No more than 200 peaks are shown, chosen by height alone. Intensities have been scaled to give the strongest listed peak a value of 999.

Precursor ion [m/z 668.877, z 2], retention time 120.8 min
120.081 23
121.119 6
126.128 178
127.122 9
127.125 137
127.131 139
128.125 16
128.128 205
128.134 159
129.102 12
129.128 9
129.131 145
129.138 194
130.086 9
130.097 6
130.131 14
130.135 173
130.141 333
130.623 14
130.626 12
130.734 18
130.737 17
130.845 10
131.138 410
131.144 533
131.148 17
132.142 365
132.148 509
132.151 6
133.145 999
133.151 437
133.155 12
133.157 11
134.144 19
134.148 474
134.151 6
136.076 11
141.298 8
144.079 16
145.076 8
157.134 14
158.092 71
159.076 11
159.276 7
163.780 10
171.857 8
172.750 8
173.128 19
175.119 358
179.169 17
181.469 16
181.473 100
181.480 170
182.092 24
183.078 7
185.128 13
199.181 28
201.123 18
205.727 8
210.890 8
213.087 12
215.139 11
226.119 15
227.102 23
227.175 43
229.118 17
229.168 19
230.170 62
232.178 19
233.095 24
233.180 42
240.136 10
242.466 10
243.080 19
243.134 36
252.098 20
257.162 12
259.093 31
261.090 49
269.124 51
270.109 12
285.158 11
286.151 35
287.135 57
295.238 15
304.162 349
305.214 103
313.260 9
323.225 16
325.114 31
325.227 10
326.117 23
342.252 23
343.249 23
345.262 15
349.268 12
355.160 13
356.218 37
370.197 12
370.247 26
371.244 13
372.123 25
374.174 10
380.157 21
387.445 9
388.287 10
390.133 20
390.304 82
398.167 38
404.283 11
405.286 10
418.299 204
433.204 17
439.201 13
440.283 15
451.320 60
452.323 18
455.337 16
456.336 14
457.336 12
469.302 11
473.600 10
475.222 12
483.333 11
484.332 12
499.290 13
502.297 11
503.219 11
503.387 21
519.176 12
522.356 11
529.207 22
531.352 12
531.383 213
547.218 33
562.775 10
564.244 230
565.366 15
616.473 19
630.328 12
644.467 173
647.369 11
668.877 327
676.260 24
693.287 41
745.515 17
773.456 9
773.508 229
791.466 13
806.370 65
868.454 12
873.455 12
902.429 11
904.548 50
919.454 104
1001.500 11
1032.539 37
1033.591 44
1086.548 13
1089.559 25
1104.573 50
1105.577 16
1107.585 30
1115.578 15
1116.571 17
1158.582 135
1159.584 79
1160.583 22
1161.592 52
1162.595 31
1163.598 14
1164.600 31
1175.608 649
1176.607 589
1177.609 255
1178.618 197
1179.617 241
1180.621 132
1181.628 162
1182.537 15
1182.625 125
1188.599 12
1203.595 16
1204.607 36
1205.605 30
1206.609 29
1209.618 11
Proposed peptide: [TMTpro]-LLIEMEQ[Deamidated]R
Confidence: high
PTMs: a TMTpro tag on the N-terminus and deamidation on Q7
Monoisotopic mass: 1335.7393 Da
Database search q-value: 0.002
Measured neutral mass: 1335.739 Da
Order not shown by the fragments: none
Matched peaks: 175.119 [y1], 304.162 [y2], 433.204 [y3], 564.244 [y4], 693.287 [y5], 806.370 [y6], 919.454 [y7], 418.299 [b1], 531.383 [b2], 644.467 [b3], 773.508 [b4], 904.548 [b5], 1033.591 [b6], 158.092 [y1-NH3], 286.151 [y2-H2O], 287.135 [y2-NH3], 547.218 [y4-NH3], 676.260 [y5-NH3], 902.429 [y7-NH3], 390.304 [a1], 503.387 [a2], 616.473 [a3], 745.515 [a4], 668.877 [p^2], 199.181 [internal LI-CO], 215.139 [internal IE-CO], 227.175 [internal LI], 233.095 [internal EM-CO], 243.080 [internal EM-H2O], 243.134 [internal IE], 259.093 [internal EQ[Deamidated]], 261.090 [internal EM], 356.218 [internal LIE], 372.123 [internal EME-H2O], 374.174 [internal IEM], 390.133 [internal EME], 503.219 [internal IEME], 519.176 [internal EMEQ[Deamidated]], 305.214 [cleaved tag], 126.128 [reporter], 127.122 [reporter], 127.125 [reporter], 127.131 [reporter], 128.125 [reporter], 128.128 [reporter], 128.134 [reporter], 129.128 [reporter], 129.131 [reporter], 129.138 [reporter], 130.131 [reporter], 130.135 [reporter], 130.141 [reporter], 131.138 [reporter], 131.144 [reporter], 131.148 [reporter], 132.142 [reporter], 132.148 [reporter], 132.151 [reporter], 133.145 [reporter], 133.151 [reporter], 133.155 [reporter], 133.157 [reporter], 134.144 [reporter], 134.148 [reporter], 134.151 [reporter]

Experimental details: The study covers Homo sapiens and Mus musculus. The study tests whether the enzyme PCMT1 forms the C-terminal cyclic imide degron recognised by cereblon (CRBN), and how PCMT1 and CRBN regulate substrates such as GLUL and PPA1. The deposited runs are high-pH fractions of one TMT-multiplexed proteome of hippocampus from wild-type and Crbn knockout mice, with 4 mice per genotype. The digestion used trypsin. The instrument was Orbitrap Eclipse, and the fragmentation method was HCD.